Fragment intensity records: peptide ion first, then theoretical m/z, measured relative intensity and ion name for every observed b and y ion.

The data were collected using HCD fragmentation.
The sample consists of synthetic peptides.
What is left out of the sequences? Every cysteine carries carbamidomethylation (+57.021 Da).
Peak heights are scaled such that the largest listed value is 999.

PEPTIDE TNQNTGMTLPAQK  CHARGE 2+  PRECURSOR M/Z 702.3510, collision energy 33
147.113	60	y1
216.098	190	b2
275.171	90	y2
344.156	90	b3
346.208	60	y3
443.261	999	y4
556.345	100	y5
559.247	20	b5
657.393	140	y6
788.433	50	y7
845.455	180	y8
946.503	110	y9
1060.546	110	y10
1188.604	40	y11

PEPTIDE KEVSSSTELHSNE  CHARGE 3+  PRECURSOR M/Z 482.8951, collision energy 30
148.060	999	y1
258.145	83	b2
357.213	208	b3
444.245	180	b4
486.194	208	y4
531.277	444	b5
549.775	97	b10²⁺
593.291	194	b11²⁺
599.278	375	y5
618.309	375	b6
719.357	180	b7
728.321	375	y6
829.369	208	y7
848.400	139	b8

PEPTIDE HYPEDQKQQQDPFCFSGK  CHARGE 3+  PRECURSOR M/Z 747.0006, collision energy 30
147.113	60	y1
204.134	130	y2
291.166	160	y3
301.130	999	b2
421.697	10	y7²⁺
438.235	130	y4
598.265	210	y5
641.794	10	b10²⁺
642.252	50	b5
699.308	50	b11²⁺
745.334	20	y6
770.310	70	b6
799.375	30	y13²⁺
842.387	589	y7
856.888	20	y14²⁺
898.405	40	b7
957.413	120	y8
969.936	440	y16²⁺
1051.468	80	y17²⁺
1085.472	60	y9
1213.531	60	y10
1341.589	60	y11

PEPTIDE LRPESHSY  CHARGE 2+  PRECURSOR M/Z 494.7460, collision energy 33
182.081	330	y1
269.113	579	y2
270.192	240	b2
360.693	989	b6²⁺
404.209	999	b7²⁺
406.172	50	y3
493.204	90	y4
496.288	360	b4
583.320	739	b5
719.299	210	y6
720.379	569	b6
807.411	50	b7

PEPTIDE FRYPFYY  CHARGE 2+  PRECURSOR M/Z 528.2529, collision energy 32
182.081	509	y1
282.650	40	b4²⁺
304.177	100	b2
345.145	180	y2
356.184	40	b5²⁺
467.240	190	b3
564.293	20	b4
711.361	999	b5
874.425	420	b6

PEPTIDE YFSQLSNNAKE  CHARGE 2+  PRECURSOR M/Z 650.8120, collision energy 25
148.060	40	y1
276.155	110	y2
311.139	390	b2
347.193	50	y3
398.171	80	b3
452.230	10	y8²⁺
461.235	40	y4
495.746	80	y9²⁺
526.230	70	b4
569.280	50	y10²⁺
575.278	80	y5
639.314	100	b5
662.310	460	y6
726.346	20	b6
775.394	330	y7
903.453	140	y8
954.432	20	b8
990.485	999	y9
1025.469	60	b9
1137.553	90	y10
1153.564	10	b10

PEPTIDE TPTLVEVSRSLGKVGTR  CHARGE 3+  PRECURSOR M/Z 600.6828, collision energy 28
175.119	285	y1
199.108	257	b2
300.155	143	b3
413.239	57	b4
432.257	29	y4
512.308	57	b5
530.815	29	y10²⁺
580.349	171	y11²⁺
592.338	57	b11²⁺
617.373	57	y6
644.870	371	y12²⁺
694.404	628	y13²⁺
750.946	542	y14²⁺
801.470	999	y15²⁺

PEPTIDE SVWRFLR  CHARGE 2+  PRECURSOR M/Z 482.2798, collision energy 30
175.119	999	y1
187.108	377	b2
288.203	65	y2
296.190	49	y4²⁺
373.187	16	b3
389.230	197	y5²⁺
435.271	295	y3
438.764	65	y6²⁺
529.288	164	b4
591.373	33	y4
676.357	213	b5
777.452	82	y5
789.441	491	b6

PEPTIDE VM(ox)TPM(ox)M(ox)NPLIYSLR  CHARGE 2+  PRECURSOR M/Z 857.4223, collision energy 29
175.119	80	y1
247.111	330	b2
288.203	40	y2
348.159	180	b3
375.235	200	y3
538.298	460	y4
561.802	10	y9²⁺
592.247	10	b5
635.320	70	y10²⁺
651.382	150	y5
683.846	999	y11²⁺
734.370	350	y12²⁺
764.466	30	y6
807.888	30	y13²⁺
853.325	20	b7
861.519	380	y7
975.562	140	y8
1122.598	100	y9
1176.546	20	b10
1269.633	40	y10
1366.686	200	y11
1467.733	80	y12

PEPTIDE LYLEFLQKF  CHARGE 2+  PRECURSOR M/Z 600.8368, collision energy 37
166.086	80	y1
277.155	999	b2
294.181	559	y2
422.240	210	y3
519.281	50	b4
535.324	160	y4
666.350	60	b5
682.392	230	y5
811.435	170	y6
907.492	70	b7
924.519	280	y7
1087.582	80	y8